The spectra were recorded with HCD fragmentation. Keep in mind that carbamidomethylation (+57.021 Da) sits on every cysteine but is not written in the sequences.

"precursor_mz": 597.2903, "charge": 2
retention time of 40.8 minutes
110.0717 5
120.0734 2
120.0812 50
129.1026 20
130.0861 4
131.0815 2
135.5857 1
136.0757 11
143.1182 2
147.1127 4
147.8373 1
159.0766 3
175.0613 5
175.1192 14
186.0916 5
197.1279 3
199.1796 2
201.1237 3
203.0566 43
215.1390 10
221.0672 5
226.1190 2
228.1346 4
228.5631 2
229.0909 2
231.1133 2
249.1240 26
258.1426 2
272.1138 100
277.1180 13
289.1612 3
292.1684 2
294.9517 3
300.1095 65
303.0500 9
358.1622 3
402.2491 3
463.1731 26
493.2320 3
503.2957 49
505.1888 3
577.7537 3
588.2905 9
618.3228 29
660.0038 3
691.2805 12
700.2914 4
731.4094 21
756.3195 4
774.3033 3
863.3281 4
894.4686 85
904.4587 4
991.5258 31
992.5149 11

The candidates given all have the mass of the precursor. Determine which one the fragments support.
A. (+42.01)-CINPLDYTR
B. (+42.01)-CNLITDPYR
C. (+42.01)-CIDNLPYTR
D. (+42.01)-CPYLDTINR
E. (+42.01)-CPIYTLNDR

Answer: D, (+42.01)-CPYLDTINR.

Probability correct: 90%
Labelled peaks: imm(Y) 136.0757, y1 175.1192, TI-H2O internal 197.1279, TI internal 215.1390, IN internal 228.1346, y2 289.1612, y3 402.2491, b3 463.1731, YLDT internal 493.2320, y4 503.2957, parent-H2O++ 588.2905, y5 618.3228, b5 691.2805, y6 731.4094, b6-H2O 774.3033, y7 894.4686, y8 991.5258